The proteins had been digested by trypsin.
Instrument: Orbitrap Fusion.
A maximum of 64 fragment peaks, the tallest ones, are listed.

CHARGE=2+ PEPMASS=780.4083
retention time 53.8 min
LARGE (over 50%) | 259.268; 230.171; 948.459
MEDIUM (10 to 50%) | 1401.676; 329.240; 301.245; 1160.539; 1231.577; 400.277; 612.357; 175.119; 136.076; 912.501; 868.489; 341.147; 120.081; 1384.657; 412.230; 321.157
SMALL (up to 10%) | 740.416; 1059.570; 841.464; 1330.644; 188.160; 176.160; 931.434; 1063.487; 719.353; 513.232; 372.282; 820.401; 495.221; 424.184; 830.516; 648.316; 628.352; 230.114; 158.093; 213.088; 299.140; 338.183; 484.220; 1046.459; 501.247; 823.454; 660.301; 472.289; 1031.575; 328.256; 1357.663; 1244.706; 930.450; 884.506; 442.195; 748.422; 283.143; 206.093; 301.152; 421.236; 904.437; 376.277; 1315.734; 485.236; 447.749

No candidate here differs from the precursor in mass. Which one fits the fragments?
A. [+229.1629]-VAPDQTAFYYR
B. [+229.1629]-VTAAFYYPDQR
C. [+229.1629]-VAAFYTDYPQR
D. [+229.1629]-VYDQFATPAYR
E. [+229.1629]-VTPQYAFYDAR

Answer: A
How many b and y ions match? 17 for A, 3 for B, 5 for C, 4 for D and 3 for E.

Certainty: secure
Peak assignments: [(175.119, "y1"), (338.183, "y2"), (501.247, "y3"), (648.316, "y4"), (719.353, "y5"), (820.401, "y6"), (948.459, "y7"), (1063.487, "y8"), (1160.539, "y9"), (1231.577, "y10"), (329.240, "b1"), (400.277, "b2"), (612.357, "b4"), (740.416, "b5"), (841.464, "b6"), (912.501, "b7"), (1059.570, "b8"), (158.093, "y1-NH3"), (321.157, "y2-NH3"), (484.220, "y3-NH3"), (930.450, "y7-H2O"), (931.434, "y7-NH3"), (1046.459, "y8-NH3"), (823.454, "b6-H2O"), (301.245, "a1"), (372.282, "a2"), (884.506, "a7"), (1031.575, "a8"), (213.088, "int PD"), (230.114, "int QT"), (283.143, "int QTA-H2O"), (301.152, "int QTA"), (341.147, "int PDQ"), (442.195, "int PDQT"), (513.232, "int PDQTA"), (660.301, "int PDQTAF"), (120.081, "immonium F"), (136.076, "immonium Y"), (230.171, "cleaved tag")]